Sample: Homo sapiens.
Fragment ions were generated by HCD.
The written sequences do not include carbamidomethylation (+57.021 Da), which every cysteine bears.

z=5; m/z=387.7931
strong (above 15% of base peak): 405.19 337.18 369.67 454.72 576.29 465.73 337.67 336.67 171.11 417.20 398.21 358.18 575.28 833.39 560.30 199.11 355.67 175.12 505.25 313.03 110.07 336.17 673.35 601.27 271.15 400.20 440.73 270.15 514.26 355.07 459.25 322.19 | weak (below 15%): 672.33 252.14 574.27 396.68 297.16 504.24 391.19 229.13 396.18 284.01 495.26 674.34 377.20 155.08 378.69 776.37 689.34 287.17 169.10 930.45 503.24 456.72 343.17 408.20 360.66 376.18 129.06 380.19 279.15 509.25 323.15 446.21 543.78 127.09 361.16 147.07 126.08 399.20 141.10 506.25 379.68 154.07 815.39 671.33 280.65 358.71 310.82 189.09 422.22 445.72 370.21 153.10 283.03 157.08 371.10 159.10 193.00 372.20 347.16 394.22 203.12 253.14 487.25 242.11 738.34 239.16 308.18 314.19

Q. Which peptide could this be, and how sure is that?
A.
- RNESGGHAVPPGSETHFR [99%]

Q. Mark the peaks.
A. {"imm. H": 110.07, "int PG-CO": 127.09, "int PG": 155.08, "int AV": 171.11, "y1": 175.12, "int PGS": 242.11, "int PPG": 252.14, "b2-H2O": 253.14, "b2": 271.15, "y4 2+": 280.65, "int HAV": 308.18, "y8 3+": 310.82, "y2": 322.19, "int GGHA": 323.15, "y5-H2O 2+": 336.17, "y9 3+": 343.17, "b7-H2O 2+": 360.66, "b7-NH3 2+": 361.16, "b7 2+": 369.67, "a3": 372.20, "y6-H2O 2+": 379.68, "b8-H2O 2+": 396.18, "b8-NH3 2+": 396.68, "b3": 400.20, "b8 2+": 405.19, "y7-H2O 2+": 408.20, "y7 2+": 417.20, "b9-H2O 2+": 445.72, "b9-NH3 2+": 446.21, "b9 2+": 454.72, "y8-H2O 2+": 456.72, "y3": 459.25, "y8 2+": 465.73, "y9-H2O 2+": 505.25, "y9 2+": 514.26, "y4": 560.30, "b6": 601.27, "y5-H2O": 671.33, "y5": 689.34, "b7": 738.34, "y6": 776.37, "y7-H2O": 815.39, "y7": 833.39, "y8": 930.45}